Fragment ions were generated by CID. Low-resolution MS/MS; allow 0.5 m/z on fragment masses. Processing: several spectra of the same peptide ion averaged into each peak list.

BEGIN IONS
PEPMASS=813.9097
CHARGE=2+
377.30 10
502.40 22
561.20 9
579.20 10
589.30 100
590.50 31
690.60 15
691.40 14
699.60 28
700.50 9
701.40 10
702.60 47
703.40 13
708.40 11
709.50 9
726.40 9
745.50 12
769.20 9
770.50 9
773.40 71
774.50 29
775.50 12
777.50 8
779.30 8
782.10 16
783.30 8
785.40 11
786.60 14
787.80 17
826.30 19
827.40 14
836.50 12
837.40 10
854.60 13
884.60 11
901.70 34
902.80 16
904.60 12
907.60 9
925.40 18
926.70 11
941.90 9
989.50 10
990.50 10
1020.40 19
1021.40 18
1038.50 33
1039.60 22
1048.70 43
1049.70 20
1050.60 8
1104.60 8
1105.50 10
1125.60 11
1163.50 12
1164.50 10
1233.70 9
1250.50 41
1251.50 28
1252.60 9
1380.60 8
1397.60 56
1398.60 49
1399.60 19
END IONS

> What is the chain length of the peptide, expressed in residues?
Length: 14 residues.

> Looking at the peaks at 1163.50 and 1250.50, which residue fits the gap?
Measured gap 87.00 versus residue mass 87.03: a match to serine (S).

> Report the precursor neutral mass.
Mass (neutral) 1625.805 Da, computed as (m/z − 1.00728) × 2.

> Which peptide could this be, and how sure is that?
TQFSDFQALSNQLK
Match probability: 0.99

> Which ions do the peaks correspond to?
377.30 -> b3+, 502.40 -> y4+, 561.20 -> b5-H2O+, 579.20 -> b5+, 589.30 -> y5+, 699.60 -> y12++, 702.60 -> y6+, 703.40 -> y6+ M+1, 708.40 -> b6-H2O+, 726.40 -> b6+, 773.40 -> y7+, 774.50 -> y7+ M+1, 836.50 -> b7-H2O+, 901.70 -> y8+, 902.80 -> y8+ M+1, 925.40 -> b8+, 1020.40 -> b9-H2O+, 1038.50 -> b9+, 1039.60 -> b9+ M+1, 1048.70 -> y9+, 1049.70 -> y9+ M+1, 1125.60 -> b10+, 1163.50 -> y10+, 1164.50 -> y10+ M+1, 1250.50 -> y11+, 1251.50 -> y11+ M+1, 1397.60 -> y12+, 1398.60 -> y12+ M+1

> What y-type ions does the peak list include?
y4, y5, y6, y7, y8, y9, y10, y11 and y12.

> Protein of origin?
UBA domain-containing protein 7 (ucp7, O13773), residues 244 to 257.